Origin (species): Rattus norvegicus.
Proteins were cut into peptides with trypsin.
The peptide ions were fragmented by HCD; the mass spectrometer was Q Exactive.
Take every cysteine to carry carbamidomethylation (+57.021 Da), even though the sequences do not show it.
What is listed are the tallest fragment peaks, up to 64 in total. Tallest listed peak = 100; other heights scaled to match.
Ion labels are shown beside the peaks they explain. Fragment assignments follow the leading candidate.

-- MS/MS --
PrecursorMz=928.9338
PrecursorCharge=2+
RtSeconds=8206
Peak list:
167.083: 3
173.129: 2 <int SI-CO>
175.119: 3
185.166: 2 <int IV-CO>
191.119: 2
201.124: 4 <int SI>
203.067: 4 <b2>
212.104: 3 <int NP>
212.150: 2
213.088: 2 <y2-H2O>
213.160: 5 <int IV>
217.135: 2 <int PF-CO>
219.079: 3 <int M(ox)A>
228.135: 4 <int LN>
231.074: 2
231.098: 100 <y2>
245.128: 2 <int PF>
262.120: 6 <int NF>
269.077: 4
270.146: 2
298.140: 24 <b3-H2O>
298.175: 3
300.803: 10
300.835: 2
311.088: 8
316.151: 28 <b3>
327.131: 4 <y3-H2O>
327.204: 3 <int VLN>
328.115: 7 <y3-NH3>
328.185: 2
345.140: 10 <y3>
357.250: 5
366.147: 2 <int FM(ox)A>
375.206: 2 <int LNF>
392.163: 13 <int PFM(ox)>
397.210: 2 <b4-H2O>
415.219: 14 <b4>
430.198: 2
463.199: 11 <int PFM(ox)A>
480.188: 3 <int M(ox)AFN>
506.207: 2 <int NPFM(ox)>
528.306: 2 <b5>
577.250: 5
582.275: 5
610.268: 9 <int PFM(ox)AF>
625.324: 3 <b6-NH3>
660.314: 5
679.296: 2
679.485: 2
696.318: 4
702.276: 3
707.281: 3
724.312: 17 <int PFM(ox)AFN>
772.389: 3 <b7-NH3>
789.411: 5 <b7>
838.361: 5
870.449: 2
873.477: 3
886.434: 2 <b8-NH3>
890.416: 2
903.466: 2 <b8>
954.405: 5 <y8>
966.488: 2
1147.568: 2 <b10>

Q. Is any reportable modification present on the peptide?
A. Yes, it carries oxidation on M11.

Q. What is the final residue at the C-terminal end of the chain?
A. D, aspartate.

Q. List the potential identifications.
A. DSIVLNFNPFM(ox)AFNPD
Match probability: 0.98

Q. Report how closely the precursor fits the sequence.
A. Against the calculated m/z of 928.9298, the error is +4.3 ppm.